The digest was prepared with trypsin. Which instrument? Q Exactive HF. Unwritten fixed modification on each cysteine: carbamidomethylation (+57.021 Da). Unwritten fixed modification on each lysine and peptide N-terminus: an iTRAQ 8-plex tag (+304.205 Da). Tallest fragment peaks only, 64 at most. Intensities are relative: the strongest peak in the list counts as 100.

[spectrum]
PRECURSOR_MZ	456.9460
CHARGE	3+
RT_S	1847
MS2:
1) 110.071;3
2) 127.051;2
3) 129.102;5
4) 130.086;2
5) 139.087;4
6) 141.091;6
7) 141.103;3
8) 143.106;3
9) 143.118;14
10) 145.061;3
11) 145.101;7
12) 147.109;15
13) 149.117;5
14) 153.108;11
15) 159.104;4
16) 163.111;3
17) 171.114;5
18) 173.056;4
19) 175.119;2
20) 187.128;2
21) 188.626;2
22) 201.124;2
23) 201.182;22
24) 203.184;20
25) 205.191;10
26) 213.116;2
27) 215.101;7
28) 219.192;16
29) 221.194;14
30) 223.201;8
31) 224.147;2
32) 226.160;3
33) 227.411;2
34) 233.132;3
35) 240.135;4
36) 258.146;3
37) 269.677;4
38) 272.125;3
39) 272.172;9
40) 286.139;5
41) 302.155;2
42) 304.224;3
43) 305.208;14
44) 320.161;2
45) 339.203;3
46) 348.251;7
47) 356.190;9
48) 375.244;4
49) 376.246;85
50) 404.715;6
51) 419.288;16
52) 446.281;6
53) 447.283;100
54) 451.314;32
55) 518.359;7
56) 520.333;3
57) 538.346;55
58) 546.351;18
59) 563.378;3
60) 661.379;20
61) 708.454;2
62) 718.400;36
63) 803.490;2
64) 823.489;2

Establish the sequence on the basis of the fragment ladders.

Precursor neutral mass is 1367.816 Da (m/z 456.9460, charge state 3+).

The y-ion series, read from the C-terminus, with a start of 19.018 (water plus a proton):
y1 451.314: +432.296 = K(+304.21)
y2 538.346: +87.032 = S
y4 708.454: +170.108 = tentatively A + V, or G + L/I, order unknown
From: last y ion; to: whole peptide (MH+); difference: 660.37 = residues not identified by this step

The b ions, taken from the N-terminus, build up from a proton (1.007):
b1 376.246: +375.239 = A with the terminal +304.21
b2 447.283: +71.037 = A
b3 546.351: +99.068 = V
b4 661.379: +115.028 = D
b5 718.400: +57.021 = G
The last b ion falls 632.41 short of MH+ minus water, which corresponds to residues not identified by this step

Given the precursor mass, the b ion at 718.400 and the y ion at 538.346 break bonds that are 113.08 apart: L/I

Matched to AAVDGLSK, 1367.823 Da calc. The mass differences alone cannot distinguish L from I.

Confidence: high
Annotated peaks: 447.283 is b2 | 376.246 is b1 | 538.346 is y2 | 718.400 is b5 | 451.314 is y1 | 661.379 is b4 | 546.351 is b3 | 419.288 is a2 | 305.208 is cleaved tag | 215.101 is int. VD | 348.251 is a1 | 518.359 is a3 | 286.139 is int. AVD | 269.677 is y2++ | 173.056 is int. DG | 145.061 is int. DG-CO | 520.333 is y2-H2O | 226.160 is y1++ | 708.454 is y4